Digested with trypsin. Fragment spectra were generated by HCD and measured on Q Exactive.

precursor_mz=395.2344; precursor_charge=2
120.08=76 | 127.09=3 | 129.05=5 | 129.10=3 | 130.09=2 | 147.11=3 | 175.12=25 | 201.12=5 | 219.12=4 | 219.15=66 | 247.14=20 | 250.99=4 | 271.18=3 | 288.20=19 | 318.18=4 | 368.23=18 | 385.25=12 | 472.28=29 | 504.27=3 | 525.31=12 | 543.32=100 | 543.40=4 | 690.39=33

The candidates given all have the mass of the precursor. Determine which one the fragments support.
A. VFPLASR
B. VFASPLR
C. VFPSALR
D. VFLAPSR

B, i.e. VFASPLR.

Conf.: 99%
Annotated peaks: y5 = 543.32 | F immonium = 120.08 | a2 = 219.15 | y6 = 690.39 | y4 = 472.28 | y1 = 175.12 | b2 = 247.14 | y2 = 288.20 | y3-17 = 368.23 | y3 = 385.25 | y5-18 = 525.31 | b3 = 318.18 | y2-17 = 271.18